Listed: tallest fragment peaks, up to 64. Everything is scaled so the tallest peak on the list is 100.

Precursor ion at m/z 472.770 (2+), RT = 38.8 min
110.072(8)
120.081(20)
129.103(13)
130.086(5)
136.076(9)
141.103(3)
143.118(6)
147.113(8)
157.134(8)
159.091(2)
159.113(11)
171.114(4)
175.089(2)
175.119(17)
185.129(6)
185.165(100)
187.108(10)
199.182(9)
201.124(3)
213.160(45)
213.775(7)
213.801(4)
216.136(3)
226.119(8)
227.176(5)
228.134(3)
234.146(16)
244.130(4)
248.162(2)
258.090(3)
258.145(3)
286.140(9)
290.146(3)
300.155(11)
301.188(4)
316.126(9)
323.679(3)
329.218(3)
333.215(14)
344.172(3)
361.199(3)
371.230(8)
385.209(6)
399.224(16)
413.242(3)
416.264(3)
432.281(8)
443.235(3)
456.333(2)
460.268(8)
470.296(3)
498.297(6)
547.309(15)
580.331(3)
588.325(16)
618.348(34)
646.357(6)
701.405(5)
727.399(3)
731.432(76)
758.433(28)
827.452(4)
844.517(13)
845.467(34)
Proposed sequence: VSGLQVWR
Match probability: 0.99
Mods: none; Molecular formula: C43H69N13O11; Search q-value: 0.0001; Protein match: Macrophage-capping protein (scinlb, A5PMZ3); Order taken from the database: none
Assigned peaks: 845.467 (y7); 758.433 (y6); 175.119 (y1); 588.325 (y4); 159.113 (a2); 187.108 (b2); 460.268 (y3); 226.119 (b3-H2O); 701.405 (y5); 244.130 (b3); 827.452 (y7-H2O); 361.199 (y2); 258.145 (internal SGL); 344.172 (y2-NH3); 443.235 (y3-NH3); 216.136 (a3); 159.091 (imm(W))

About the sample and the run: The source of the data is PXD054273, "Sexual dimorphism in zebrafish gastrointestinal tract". The sample was taken from Danio rerio. Sample conditions: material: gastrointestinal tract. enzyme=trypsin. MS2 spectra: HCD, acquired on Q Exactive HF.